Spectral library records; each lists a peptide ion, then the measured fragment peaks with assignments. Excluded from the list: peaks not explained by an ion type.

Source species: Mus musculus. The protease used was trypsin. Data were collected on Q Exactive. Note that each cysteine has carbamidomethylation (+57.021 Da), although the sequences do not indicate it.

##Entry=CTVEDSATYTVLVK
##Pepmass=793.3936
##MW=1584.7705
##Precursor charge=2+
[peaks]
(130.087,1076) = y1-NH3
(133.043,1062) = a1
(136.076,915) = imm. Y
(147.113,1144) = y1
(173.129,1032) = int TV-CO
(201.123,1121) = int TV
(229.118,691) = int VE
(234.090,7432) = a2
(244.075,10000) = b2-H2O
(246.181,1398) = y2
(262.086,8613) = b2
(333.158,823) = a3
(343.143,7993) = b3-H2O
(359.266,2666) = y3
(361.154,4082) = b3
(458.334,1492) = y4
(559.382,1125) = y5
(722.445,1362) = y6
(823.494,3162) = y7
(894.534,1390) = y8
(981.560,1290) = y9
(1096.591,5469) = y10
(1225.632,6685) = y11
(1324.704,3337) = y12
(1325.703,3667) = y12 iso1
Conf.: very high

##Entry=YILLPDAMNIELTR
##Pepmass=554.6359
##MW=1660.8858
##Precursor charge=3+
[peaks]
(136.076,5391) = imm. Y
(175.119,924) = y1
(213.086,1334) = int PD
(249.159,7168) = a2
(277.154,5142) = b2
(389.250,4153) = y3
(390.236,1932) = b3
(518.293,10000) = y4
(631.375,1869) = y5
(745.417,9048) = y6
(1062.529,1333) = y9
Conf.: very high

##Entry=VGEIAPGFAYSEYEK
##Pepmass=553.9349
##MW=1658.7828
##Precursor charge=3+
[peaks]
(130.087,719) = y1-NH3
(136.076,10000) = imm. Y
(147.113,883) = y1
(155.082,1392) = int PG
(157.097,648) = b2
(187.072,942) = int GE
(243.133,753) = int EI
(258.145,2793) = a3
(265.118,767) = int EY-CO
(276.155,2527) = y2
(286.139,3228) = b3
(293.112,1008) = int EY
(300.155,1335) = int GEI
(302.149,1022) = int PGF
(371.192,1389) = int GEIA
(373.187,1271) = int APGF
(380.145,2695) = int YSE
(439.219,3340) = y3
(624.335,2971) = b7
(655.292,8921) = y5
(818.353,7666) = y6
(889.390,6460) = y7
Conf.: very high

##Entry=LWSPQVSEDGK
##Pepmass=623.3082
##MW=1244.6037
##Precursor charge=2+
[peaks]
(147.113,369) = y1
(159.092,825) = imm. W
(186.124,440) = y2-H2O
(204.135,2666) = y2
(226.119,2084) = int PQ
(272.176,5049) = a2
(300.170,3577) = b2
(319.161,784) = y3
(325.187,710) = int PQV
(412.218,1488) = int SPQV
(430.212,1606) = y8²⁺
(448.205,568) = y4
(464.723,1410) = y9-H2O²⁺
(535.236,4636) = y5
(634.304,3840) = y6
(656.289,715) = int PQVSED
(745.334,1273) = y7-NH3
(841.406,1331) = y8-H2O
(859.416,8774) = y8
(928.435,845) = y9-H2O
(946.448,10000) = y9
Conf.: very high